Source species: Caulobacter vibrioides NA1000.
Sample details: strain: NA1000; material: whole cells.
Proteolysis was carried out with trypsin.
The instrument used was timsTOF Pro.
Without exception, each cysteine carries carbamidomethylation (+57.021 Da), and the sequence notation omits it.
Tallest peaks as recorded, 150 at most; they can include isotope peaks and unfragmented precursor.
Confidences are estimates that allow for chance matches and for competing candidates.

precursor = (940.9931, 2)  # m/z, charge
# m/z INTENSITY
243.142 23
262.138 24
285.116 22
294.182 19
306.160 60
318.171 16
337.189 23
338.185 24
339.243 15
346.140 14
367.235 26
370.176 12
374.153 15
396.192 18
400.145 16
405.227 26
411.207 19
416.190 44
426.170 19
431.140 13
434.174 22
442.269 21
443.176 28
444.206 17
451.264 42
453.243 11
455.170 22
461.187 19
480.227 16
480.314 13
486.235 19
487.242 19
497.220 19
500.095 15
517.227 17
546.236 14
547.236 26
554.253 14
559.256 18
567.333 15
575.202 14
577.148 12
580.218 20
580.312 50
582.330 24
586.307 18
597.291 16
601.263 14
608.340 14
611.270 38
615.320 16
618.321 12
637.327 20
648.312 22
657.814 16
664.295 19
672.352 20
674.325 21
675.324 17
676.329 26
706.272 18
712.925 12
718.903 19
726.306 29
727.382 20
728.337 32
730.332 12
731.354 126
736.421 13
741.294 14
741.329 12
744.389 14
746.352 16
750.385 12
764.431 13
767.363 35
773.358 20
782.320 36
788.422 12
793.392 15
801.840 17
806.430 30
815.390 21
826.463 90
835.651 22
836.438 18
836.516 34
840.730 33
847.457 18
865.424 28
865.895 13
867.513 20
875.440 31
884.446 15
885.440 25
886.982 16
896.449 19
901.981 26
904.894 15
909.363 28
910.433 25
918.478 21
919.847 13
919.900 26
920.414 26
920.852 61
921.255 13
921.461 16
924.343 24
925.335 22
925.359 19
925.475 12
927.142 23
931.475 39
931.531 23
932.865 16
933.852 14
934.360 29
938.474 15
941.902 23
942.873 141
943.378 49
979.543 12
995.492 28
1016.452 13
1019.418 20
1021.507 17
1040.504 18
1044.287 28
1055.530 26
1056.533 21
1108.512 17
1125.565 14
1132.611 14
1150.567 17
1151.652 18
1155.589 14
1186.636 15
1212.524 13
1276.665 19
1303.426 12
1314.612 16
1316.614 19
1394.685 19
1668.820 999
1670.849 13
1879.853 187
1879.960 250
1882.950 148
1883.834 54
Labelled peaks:
ion	m/z
y2 +MR	306.160
y3 +V	405.227
y6 +GPD	674.325
y7 +G	731.354
y10 +NPL	1055.530
y12 +CV	1314.612
y12^2+	657.814
y16	1668.820
y17^2+ +V	884.446
b4	367.235
b5 +L	480.314
b7 +SC	727.382
b8 +V	826.463
y17-H2O^2+	875.440
b11-H2O	1132.611
internal DVM	346.140
y6 iso1	675.324
y10 iso1	1056.533
Proposed sequence: IVPGLSCVNPLGGPDVMR (confidence 0.99)
Precursor error: +3.6 ppm
Matched intensity: 31%
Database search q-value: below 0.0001
Protein: 2-dehydro-3-deoxygalactonokinase (CCNA_00826, A0A0H3C6M3)
Protein positions: 104-121
Neutral mass: 1879.972 Da
Stretches of unproven order: P3-G4, N9-L11, G13-D15, M17-R18